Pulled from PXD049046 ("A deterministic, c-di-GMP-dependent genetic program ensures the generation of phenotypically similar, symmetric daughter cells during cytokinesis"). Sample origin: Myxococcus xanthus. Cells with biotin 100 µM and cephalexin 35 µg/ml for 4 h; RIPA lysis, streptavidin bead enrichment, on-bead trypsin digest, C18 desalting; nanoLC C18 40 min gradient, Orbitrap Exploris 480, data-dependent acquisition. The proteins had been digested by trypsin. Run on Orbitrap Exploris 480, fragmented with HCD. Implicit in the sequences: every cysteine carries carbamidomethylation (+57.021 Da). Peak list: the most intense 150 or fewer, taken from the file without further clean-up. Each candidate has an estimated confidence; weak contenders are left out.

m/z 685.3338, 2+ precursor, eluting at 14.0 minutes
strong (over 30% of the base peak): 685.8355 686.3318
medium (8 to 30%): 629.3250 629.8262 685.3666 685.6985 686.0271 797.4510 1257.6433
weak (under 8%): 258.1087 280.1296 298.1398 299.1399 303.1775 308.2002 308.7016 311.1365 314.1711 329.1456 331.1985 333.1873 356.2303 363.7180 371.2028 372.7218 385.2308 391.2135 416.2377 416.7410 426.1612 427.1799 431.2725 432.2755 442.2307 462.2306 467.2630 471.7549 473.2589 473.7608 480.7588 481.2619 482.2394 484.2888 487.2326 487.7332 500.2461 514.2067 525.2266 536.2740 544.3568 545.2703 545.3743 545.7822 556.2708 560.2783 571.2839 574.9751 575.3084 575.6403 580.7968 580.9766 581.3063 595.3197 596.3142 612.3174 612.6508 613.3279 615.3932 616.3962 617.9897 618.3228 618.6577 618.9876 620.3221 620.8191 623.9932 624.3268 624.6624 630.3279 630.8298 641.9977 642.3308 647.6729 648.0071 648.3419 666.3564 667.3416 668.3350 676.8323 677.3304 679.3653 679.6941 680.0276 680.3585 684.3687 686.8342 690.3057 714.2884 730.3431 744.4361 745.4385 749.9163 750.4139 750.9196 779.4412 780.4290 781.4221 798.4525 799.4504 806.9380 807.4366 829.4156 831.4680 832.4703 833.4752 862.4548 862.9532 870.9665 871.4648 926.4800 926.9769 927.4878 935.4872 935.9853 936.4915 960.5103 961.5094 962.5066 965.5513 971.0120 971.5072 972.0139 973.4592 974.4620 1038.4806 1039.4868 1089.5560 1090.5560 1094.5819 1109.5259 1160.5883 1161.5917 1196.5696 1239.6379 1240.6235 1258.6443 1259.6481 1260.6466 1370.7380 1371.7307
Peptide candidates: {"EAPVPSVAGEEER": "90%"}
PTMs: none
Theoretical neutral mass: 1368.6521 Da
Intensity explained: 4%
Cleavages seen: 4 of 12
From protein: histidine kinase (BHS09_20890, A0AAE6KTF6)
Organism: Myxococcus xanthus
Precursor neutral mass: 1368.653 Da
Residues whose order the peaks leave open: A2-P3, P5-V7, A8-R13
Peaks accounted for:
690.3057  y6
973.4592  y9
487.2326  y9++
1240.6235  y12
298.1398  b3
680.3585  b7
280.1296  b3-H2O
299.1399  b3 isotope
487.7332  y9++ isotope
974.4620  y9 isotope
Likely interfering peptide: LAEQNKIPAEESEAIKQR, 3+, precursor 685.37. Ions: y2 303.1775, b3 314.1711, y3 431.2725, b4 442.2307, y4 544.3568, b5 556.2708, y5 615.3932, b6 684.3687, y6 744.4361, b7 797.4510, y7 831.4680, y8 960.5103, y9 1089.5560, b10 1094.5819, y10 1160.5883, y11 1257.6433